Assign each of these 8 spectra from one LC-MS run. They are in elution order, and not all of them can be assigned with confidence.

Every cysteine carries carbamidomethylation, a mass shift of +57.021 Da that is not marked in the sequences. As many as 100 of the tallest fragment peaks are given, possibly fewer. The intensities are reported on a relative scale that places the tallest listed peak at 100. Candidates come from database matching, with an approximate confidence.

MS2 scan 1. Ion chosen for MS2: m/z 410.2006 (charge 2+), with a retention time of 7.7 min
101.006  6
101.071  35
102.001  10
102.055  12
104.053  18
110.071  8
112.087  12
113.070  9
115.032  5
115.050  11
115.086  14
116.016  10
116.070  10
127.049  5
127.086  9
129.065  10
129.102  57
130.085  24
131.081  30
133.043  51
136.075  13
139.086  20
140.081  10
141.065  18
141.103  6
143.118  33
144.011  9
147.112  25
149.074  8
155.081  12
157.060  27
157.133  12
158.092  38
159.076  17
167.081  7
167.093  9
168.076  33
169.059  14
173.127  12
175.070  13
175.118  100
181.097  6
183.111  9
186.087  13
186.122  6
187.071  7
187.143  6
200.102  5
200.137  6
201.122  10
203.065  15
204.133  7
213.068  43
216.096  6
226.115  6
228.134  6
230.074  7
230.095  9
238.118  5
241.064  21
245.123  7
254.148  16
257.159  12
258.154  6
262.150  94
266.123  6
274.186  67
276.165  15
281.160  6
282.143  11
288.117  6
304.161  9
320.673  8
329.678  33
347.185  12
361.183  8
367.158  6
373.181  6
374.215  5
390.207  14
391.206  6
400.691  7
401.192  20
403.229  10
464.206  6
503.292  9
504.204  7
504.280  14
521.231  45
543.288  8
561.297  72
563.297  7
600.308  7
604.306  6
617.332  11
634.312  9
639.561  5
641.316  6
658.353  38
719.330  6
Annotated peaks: 175.118 [y1 +R], 262.150 [y2 +S], 464.206 [y4 +SD], 521.231 [y5 +G], 634.312 [y6 +I], 186.087 [b2 +QG], 245.123 [y2-NH3], 504.204 [y5-NH3], 168.076 [b2-H2O], 169.059 [b2-NH3], 281.160 [b3-H2O], 282.143 [b3-NH3], 101.071 [a1], 158.092 [a2], 401.192 [precursor-H2O++], 228.134 [int. GIG], 112.087 [imm. R-NH3]
Peptide matches:
  QGIGSDSR	75%
  none of these	25%

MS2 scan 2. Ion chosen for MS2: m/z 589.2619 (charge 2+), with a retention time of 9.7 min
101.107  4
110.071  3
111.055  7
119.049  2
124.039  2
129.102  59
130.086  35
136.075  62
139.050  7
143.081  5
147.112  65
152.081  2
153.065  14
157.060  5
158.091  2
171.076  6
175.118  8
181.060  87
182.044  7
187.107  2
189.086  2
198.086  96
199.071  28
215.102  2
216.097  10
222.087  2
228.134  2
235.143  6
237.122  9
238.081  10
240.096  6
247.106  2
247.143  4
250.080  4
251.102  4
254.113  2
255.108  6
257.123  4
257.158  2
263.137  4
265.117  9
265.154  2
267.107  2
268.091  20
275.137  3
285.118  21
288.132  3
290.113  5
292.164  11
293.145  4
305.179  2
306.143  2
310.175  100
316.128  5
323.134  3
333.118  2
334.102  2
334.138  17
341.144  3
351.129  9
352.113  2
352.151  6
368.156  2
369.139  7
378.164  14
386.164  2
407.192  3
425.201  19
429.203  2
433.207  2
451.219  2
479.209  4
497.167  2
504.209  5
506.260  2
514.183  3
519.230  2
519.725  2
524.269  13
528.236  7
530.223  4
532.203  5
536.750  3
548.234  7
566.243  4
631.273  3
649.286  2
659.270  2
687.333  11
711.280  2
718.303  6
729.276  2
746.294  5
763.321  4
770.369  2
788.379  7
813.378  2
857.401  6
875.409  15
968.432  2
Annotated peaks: none
Peptide matches: no reliable match

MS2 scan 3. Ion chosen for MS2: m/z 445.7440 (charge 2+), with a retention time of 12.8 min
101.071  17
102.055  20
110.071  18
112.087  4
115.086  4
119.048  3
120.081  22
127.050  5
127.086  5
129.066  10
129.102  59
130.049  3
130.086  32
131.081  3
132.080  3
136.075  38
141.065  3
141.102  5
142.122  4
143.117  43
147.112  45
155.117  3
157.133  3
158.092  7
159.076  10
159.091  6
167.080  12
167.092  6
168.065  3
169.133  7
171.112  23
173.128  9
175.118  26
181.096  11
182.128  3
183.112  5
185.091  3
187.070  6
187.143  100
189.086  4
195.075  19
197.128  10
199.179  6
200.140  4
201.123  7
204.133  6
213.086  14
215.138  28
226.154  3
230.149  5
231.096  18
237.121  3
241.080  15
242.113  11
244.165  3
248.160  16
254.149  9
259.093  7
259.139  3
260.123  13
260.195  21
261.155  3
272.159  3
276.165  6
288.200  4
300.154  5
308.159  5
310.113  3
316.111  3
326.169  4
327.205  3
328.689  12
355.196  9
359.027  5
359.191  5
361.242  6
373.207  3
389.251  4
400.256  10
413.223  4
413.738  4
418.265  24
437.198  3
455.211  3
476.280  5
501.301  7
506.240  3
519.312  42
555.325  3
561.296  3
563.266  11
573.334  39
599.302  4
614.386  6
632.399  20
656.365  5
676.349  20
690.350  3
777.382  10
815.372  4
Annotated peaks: 147.112 [y1 +K], 248.160 [y2 +T], 506.240 [y4 +EE], 563.266 [y5 +G], 676.349 [y6 +L], 215.138 [b2 +TL], 129.102 [y1-H2O], 130.086 [y1-NH3], 230.149 [y2-H2O], 359.191 [y3-H2O], 197.128 [b2-H2O], 187.143 [a2], 300.154 [int. LGE], 316.111 [int. GEE], 102.055 [imm. E]
Peptide matches:
  TLLGEETK	85%
  none of these	15%

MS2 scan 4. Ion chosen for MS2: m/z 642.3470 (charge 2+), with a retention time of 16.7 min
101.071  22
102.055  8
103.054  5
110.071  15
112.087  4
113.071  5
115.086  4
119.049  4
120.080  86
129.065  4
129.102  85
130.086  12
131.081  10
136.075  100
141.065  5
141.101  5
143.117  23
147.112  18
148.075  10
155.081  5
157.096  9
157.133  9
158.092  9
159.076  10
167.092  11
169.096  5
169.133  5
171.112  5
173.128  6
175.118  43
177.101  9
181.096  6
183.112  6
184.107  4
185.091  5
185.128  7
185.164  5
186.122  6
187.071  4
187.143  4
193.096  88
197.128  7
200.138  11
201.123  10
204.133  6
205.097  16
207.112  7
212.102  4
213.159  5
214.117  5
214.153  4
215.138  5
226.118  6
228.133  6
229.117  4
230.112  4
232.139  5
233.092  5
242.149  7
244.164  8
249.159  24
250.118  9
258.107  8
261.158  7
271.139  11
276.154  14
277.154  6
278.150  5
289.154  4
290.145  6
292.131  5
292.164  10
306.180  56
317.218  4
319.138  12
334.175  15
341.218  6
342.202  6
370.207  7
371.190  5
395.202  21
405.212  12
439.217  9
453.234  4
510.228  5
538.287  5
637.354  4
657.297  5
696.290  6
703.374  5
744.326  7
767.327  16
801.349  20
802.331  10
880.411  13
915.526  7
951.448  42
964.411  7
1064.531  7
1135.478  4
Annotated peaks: 276.154 [y2 +KE], 439.217 [y3 +Y], 538.287 [y4 +V], 637.354 [y5 +V], 277.154 [b2 +LY], 405.212 [b3 +Q], 249.159 [a2], 101.071 [imm. Q], 102.055 [imm. E], 136.075 [imm. Y]
Peptide matches:
  LYQEIVVYKE	70%
  none of these	30%
Probable co-eluting peptide: FGNYGSFDYGR (2+, m/z 641.78): 175.118 [y1], 205.097 [b2], 232.139 [y2], 319.138 [b3], 395.202 [y3], 510.228 [y4], 657.297 [y5], 744.326 [y6], 801.349 [y7], 964.411 [y8], 1135.478 [y10]

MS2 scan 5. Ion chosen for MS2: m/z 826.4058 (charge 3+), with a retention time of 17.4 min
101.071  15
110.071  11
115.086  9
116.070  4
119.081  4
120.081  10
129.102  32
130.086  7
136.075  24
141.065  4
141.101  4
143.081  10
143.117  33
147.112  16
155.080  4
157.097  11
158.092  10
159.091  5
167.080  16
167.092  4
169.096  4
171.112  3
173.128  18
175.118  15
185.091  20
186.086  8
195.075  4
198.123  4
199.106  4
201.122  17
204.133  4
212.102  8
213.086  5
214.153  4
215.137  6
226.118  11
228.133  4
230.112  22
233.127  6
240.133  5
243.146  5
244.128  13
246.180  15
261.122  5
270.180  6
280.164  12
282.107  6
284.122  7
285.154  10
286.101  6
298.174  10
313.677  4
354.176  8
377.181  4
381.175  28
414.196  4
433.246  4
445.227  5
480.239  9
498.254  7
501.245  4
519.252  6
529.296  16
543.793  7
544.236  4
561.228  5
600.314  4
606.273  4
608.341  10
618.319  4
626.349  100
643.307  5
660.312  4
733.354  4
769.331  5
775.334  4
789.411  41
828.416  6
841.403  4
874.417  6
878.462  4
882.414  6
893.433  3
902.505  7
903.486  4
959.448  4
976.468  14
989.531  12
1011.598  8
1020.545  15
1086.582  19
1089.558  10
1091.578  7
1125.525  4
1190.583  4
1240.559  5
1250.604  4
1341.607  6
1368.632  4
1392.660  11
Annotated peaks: none
Peptide matches: unidentified

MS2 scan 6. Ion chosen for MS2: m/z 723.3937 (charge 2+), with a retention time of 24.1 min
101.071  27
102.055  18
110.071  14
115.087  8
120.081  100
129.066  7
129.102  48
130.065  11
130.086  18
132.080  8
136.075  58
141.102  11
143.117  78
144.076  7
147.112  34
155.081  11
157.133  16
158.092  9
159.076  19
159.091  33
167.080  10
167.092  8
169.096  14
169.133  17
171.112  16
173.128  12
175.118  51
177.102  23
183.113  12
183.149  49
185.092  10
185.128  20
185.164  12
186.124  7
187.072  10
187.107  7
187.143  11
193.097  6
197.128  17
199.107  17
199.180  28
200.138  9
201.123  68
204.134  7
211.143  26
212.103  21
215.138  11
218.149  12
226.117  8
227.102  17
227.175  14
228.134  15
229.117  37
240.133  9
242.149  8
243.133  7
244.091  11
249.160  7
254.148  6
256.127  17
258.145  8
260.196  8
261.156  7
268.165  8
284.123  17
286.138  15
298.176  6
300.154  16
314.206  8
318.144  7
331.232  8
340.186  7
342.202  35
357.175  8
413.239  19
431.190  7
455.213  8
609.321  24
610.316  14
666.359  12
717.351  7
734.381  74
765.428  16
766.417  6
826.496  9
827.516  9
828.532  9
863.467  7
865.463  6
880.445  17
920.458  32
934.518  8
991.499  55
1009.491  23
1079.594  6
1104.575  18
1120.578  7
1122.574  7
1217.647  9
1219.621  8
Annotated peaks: 175.118 [y1 +R], 734.381 [y6], 920.458 [y7 +W], 991.499 [y8 +A], 1104.575 [y9 +I], 229.117 [b2 +LD], 342.202 [b3 +I], 158.092 [y1-NH3], 717.351 [y6-NH3], 201.123 [a2], 314.206 [a3], 318.144 [int. PGY], 413.239 [int. DIIA], 102.055 [imm. E], 136.075 [imm. Y], 159.091 [imm. W]
Peptide matches:
  LDIIAWPGYIER	85%
  none of these	15%

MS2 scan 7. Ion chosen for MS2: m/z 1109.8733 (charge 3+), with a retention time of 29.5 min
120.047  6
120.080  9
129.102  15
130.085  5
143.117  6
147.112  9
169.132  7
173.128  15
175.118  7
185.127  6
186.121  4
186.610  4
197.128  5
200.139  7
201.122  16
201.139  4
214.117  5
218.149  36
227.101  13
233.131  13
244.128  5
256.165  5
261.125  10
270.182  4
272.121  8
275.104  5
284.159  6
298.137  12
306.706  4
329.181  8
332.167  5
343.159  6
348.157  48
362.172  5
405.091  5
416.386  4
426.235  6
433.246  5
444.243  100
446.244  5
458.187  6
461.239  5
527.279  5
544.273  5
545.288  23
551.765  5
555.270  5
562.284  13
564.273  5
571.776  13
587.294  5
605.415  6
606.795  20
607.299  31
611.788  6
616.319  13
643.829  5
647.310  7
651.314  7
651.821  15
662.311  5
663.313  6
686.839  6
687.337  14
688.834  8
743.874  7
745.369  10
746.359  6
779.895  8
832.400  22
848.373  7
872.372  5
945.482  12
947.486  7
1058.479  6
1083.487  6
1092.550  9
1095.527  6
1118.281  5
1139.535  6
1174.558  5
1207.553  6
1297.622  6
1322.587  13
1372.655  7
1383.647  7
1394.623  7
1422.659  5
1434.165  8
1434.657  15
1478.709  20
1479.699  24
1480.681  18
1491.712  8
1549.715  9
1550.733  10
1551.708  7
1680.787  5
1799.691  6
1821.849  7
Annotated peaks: none
Peptide matches: none found

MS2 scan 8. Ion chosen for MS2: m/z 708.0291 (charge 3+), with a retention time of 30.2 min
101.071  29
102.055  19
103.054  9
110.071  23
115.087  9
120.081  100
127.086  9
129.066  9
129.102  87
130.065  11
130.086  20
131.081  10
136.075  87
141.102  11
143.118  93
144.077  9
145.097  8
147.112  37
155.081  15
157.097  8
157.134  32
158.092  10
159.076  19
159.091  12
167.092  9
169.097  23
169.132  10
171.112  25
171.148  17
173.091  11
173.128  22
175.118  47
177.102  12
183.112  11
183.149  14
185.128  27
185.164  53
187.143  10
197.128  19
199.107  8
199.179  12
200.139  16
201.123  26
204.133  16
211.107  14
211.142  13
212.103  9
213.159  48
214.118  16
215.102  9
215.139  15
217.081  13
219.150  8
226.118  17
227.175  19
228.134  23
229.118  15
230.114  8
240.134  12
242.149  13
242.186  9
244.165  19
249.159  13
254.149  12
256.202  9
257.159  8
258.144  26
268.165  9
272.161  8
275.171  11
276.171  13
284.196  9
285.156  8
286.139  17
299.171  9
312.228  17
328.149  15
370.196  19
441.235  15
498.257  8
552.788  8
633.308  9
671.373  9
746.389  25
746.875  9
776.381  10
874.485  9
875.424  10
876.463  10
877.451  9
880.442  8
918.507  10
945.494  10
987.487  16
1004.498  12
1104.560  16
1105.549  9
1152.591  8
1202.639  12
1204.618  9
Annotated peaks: none
Peptide matches: no reliable match

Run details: Enzyme used for proteolysis: trypsin. MS instrument: Q Exactive HF | fragmentation: HCD.